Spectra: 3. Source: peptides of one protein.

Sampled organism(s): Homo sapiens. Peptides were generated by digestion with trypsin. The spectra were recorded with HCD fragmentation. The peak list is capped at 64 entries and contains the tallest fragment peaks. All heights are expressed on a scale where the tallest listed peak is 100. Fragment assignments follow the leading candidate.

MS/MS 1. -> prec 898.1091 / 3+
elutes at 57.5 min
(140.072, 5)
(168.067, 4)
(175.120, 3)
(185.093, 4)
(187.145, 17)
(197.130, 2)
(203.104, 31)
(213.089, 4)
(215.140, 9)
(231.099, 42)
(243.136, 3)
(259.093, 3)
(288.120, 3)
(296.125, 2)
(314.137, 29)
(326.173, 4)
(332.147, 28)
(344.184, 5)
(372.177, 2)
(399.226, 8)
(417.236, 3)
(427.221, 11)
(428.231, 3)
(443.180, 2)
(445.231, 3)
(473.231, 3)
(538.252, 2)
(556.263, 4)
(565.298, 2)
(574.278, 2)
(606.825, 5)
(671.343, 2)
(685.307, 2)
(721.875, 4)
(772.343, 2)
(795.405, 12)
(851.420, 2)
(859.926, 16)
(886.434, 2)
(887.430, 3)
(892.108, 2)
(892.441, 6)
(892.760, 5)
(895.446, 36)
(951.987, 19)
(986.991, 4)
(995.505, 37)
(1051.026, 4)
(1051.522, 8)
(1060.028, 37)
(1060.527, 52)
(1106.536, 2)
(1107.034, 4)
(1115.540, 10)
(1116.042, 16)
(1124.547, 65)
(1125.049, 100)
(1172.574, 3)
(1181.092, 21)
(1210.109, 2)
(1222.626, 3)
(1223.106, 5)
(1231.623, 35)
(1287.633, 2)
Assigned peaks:
175.12 → y1 +R
606.83 → y9++
671.34 → y10++ +E
721.88 → y11++ +T
795.41 → y12++ +F
859.93 → y13++ +E
895.45 → y14++ +A
951.99 → y15++ +L
995.51 → y16++ +S
1060.03 → y17++ +E
1124.55 → y18++ +E
1181.09 → y19++ +I
1231.62 → y20++ +T
231.10 → b2 +TE
332.15 → b3 +T
445.23 → b4 +I
574.28 → b5 +E
565.30 → y4-NH3
851.42 → y13-NH3++
886.43 → y14-H2O++
986.99 → y16-NH3++
1051.03 → y17-H2O++
1051.52 → y17-NH3++
1116.04 → y18-NH3++
1172.57 → y19-NH3++
1223.11 → y20-NH3++
1287.63 → y21-NH3++
213.09 → b2-H2O
314.14 → b3-H2O
427.22 → b4-H2O
556.26 → b5-H2O
685.31 → b6-H2O
772.34 → b7-H2O
203.10 → a2
417.24 → a4
892.11 → prec-H2O+++
892.44 → prec-NH3+++
187.15 → int(TI-CO)
197.13 → int(TI-H2O)
215.14 → int(TI)
243.14 → int(IE)
259.09 → int(EE)
326.17 → int(ETI-H2O)
344.18 → int(ETI)
372.18 → int(IEE)
473.23 → int(ETIE)
1060.53 → y17++ isotope
1125.05 → y18++ isotope
Likeliest peptide: TETIEESLAEFTEQFNQLHNRR (0.99)

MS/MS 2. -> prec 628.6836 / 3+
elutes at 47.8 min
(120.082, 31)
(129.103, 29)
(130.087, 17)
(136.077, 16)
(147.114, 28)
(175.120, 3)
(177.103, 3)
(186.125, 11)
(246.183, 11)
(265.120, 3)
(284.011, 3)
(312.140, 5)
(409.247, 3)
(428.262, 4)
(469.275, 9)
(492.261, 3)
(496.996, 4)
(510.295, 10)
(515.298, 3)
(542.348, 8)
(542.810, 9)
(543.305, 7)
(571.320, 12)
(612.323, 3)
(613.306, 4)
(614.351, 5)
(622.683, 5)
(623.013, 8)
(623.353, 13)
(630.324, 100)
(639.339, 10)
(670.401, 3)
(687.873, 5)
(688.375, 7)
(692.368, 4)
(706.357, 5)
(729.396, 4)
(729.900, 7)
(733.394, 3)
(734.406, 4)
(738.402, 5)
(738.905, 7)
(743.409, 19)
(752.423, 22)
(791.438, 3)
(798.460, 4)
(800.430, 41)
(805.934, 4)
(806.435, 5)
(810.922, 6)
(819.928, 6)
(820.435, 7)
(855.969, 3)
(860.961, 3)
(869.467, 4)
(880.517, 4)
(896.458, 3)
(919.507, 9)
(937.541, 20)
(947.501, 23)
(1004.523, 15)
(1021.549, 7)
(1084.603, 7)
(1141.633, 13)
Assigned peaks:
147.11 → y1 +K
246.18 → y2 +V
409.25 → y3 +Y
510.30 → y4 +T
639.34 → y5 +E
752.42 → y6 +L
880.52 → y7 +K
937.54 → y8 +G
469.28 → y8++
1084.60 → y9 +F
542.81 → y9++
1141.63 → y10 +G
571.32 → y10++
428.26 → b4
515.30 → b5 +S
630.32 → b6 +D
743.41 → b7 +I
800.43 → b8 +G
947.50 → b9 +F
1004.52 → b10 +G
623.35 → b12++ +KL
687.87 → b13++ +E
738.40 → b14++ +T
819.93 → b15++ +Y
869.47 → b16++ +V
129.10 → y1-H2O
130.09 → y1-NH3
734.41 → y6-H2O
820.44 → y15-NH3++
614.35 → b12-H2O++
729.40 → b14-H2O++
810.92 → b15-H2O++
860.96 → b16-NH3++
919.51 → a9
622.68 → prec-H2O+++
623.01 → prec-NH3+++
186.13 → int(GK)
265.12 → int(TY)
120.08 → F immonium
136.08 → Y immonium
688.38 → b13++ isotope
729.90 → b14-H2O++ isotope
738.91 → b14++ isotope
Likeliest peptide: RASLSDIGFGKLETYVK (0.99)

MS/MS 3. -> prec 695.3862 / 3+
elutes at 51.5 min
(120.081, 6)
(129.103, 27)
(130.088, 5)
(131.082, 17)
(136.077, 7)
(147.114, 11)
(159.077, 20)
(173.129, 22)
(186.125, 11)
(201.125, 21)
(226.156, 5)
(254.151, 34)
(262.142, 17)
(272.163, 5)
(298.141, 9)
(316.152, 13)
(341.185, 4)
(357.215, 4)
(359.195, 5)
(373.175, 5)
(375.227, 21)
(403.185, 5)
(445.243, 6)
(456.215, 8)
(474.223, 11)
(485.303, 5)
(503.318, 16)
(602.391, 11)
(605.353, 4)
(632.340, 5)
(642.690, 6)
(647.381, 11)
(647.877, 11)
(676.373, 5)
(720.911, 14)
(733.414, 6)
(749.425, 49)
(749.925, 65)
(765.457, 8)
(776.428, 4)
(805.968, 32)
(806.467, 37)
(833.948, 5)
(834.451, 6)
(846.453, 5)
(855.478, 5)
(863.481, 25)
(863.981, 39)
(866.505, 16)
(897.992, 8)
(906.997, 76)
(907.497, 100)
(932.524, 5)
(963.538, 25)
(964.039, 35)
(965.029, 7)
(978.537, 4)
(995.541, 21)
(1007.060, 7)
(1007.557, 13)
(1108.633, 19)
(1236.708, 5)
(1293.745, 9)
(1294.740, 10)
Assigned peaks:
147.11 → y1 +K
262.14 → y2 +D
375.23 → y3 +L
503.32 → y4 +K
602.39 → y5 +V
765.46 → y6 +Y
866.51 → y7 +T
995.54 → y8 +E
1108.63 → y9 +L
1293.75 → y11 +GK
647.38 → y11++
720.91 → y12++ +F
749.43 → y13++ +G
805.97 → y14++ +I
863.48 → y15++ +D
907.00 → y16++ +S
963.54 → y17++ +L
1007.06 → y18++ +S
159.08 → b2 +AS
272.16 → b3 +L
359.20 → b4 +S
474.22 → b5 +D
129.10 → y1-H2O
130.09 → y1-NH3
357.22 → y3-H2O
897.99 → y16-H2O++
254.15 → b3-H2O
341.19 → b4-H2O
456.22 → b5-H2O
846.45 → b16-H2O++
131.08 → a2
173.13 → int(SL-CO)
186.13 → int(GK)
201.13 → int(SL)
298.14 → int(LSD-H2O)
316.15 → int(LSD)
373.18 → int(SDIG)
403.19 → int(SLSD)
120.08 → F immonium
136.08 → Y immonium
749.93 → y13++ isotope
806.47 → y14++ isotope
863.98 → y15++ isotope
907.50 → y16++ isotope
964.04 → y17++ isotope
1007.56 → y18++ isotope
1294.74 → y11 isotope
Likeliest peptide: ASLSDIGFGKLETYVKLDK (0.99)

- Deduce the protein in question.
  Cyclin-dependent kinase 18 (CDK18, Q07002).

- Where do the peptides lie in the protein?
  TETIEESLAEFTEQFNQLHNRR (20-41), RASLSDIGFGKLETYVK (130-146), ASLSDIGFGKLETYVKLDK (131-149).

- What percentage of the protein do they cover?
  Sequence coverage is 9% (42 of 474 residues).